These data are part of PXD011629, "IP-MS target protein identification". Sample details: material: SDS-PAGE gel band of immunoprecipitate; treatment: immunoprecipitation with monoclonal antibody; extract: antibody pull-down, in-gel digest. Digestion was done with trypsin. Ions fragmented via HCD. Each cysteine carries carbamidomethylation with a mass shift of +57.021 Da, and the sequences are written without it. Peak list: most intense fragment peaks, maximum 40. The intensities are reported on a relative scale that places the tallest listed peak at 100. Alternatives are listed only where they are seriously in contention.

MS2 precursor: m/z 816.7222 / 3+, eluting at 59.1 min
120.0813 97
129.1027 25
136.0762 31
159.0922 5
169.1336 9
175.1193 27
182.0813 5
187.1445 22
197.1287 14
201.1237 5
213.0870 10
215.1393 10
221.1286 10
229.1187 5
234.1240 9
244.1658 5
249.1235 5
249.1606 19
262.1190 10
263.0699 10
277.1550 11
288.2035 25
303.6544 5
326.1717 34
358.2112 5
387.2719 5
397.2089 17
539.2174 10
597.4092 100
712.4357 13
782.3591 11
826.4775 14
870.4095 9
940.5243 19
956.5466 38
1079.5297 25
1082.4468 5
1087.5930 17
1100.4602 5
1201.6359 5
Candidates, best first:
- YLM(+15.99)DPDTFTFNFNNDPLVLR 0.99
Theoretical neutral mass: 2447.1467 Da; Precursor error: -0.8 ppm; Bonds covered: 12 of 19; Protein match: DNA dC->dU-editing enzyme APOBEC-3B (APOBEC3B, Q9UH17); Residues whose order the peaks leave open: Y1-L2, M3-D4, P5-T9, P16-L17
Fragment matches: 175.1193 y1 +R | 288.2035 y2 +L | 387.2719 y3 +V | 597.4092 y5 +PL | 712.4357 y6 +D | 826.4775 y7 +N | 940.5243 y8 +N | 1087.5930 y9 +F | 1201.6359 y10 +N | 277.1550 b2 +YL | 539.2174 b4 +M(+15.99)D | 1100.4602 b9 | 1082.4468 b9-18 | 249.1606 a2 | 213.0870 internal-DP | 221.1286 internal-TF-28 | 234.1240 internal-FN-28 | 249.1235 internal-TF | 262.1190 internal-FN | 263.0699 internal-M(+15.99)D | 326.1717 internal-DPL | 120.0813 Imm-F | 136.0762 Imm-Y